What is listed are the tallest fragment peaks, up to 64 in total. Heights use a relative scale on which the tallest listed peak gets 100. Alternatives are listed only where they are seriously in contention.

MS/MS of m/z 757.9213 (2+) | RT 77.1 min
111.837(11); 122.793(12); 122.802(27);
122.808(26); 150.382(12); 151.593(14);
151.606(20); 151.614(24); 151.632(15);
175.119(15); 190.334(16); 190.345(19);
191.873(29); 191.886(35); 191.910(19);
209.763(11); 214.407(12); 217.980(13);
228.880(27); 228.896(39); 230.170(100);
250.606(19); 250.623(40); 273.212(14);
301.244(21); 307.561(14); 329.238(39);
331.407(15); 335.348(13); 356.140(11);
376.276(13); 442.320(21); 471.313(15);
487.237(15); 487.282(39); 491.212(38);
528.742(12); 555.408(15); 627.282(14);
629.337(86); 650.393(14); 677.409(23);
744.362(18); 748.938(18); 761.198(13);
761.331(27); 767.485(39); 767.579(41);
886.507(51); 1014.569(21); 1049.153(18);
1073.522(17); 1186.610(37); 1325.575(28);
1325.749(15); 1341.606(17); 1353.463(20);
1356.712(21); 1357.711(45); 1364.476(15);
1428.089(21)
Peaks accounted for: y1 at 175.119 | intact tag at 230.170 | a1 at 301.244 | b1 at 329.238 | b2 at 442.320 | b3 at 555.408 | y5 at 629.337 | y6 at 744.362 | b6 at 886.507 | b7 at 1014.569 | y9 at 1073.522 | y10 at 1186.610
Candidate peptides:
#1 (tmt)-VLLTDDQPQTR, very high, 99%
Calculated mass: 1513.8303 Da
Mass error: -1.5 ppm
Explained intensity: 30%
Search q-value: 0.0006

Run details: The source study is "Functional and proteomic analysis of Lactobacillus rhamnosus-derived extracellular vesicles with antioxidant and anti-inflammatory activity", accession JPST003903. Taxonomy: Lacticaseibacillus rhamnosus. Enzyme used for proteolysis: trypsin. Precursor fragmentation: HCD.